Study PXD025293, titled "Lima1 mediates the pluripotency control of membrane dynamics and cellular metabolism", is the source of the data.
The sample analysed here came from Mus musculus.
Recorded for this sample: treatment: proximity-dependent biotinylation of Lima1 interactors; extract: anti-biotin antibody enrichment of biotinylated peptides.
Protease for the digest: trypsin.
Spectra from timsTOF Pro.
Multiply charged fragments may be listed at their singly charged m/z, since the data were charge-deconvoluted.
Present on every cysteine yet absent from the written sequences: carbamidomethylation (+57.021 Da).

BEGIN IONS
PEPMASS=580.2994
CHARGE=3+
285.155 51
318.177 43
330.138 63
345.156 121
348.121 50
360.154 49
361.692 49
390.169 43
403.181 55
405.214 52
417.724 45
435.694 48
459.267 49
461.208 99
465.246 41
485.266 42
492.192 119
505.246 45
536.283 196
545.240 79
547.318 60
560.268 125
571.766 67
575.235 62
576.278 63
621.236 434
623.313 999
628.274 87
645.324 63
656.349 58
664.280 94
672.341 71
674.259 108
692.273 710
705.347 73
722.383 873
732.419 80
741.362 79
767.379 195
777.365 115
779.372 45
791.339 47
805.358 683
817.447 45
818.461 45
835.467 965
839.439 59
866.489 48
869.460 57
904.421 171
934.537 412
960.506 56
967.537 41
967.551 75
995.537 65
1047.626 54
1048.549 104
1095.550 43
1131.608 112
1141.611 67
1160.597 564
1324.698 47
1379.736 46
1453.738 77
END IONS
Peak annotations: 330.138 is int(SNQ), 345.156 is b3, 348.121 is int(M[Oxidation]EA), 361.692 is y6 2+, 390.169 is int(LM[Oxidation]E), 405.214 is y3-NH3, 461.208 is int(ALM[Oxidation]E), 492.192 is b4, 536.283 is y4, 621.236 is b5, 623.313 is y5, 628.274 is b6-CH4SO, 664.280 is a6, 674.259 is b6-H2O, 692.273 is b6, 722.383 is y6, 741.362 is b7-CH4SO, 777.365 is a7, 805.358 is b7, 835.467 is y7, 904.421 is b8, 934.537 is y8, 1047.626 is y9
Candidate peptides:
- CALM[Oxidation]EALVLVSNQFK (very high)
Elemental formula: C76H127N19O23S2
Explained intensity: 68%
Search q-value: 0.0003
Organism: Mus musculus
Order not fixed by the main ion series: C1-L3, N12-K15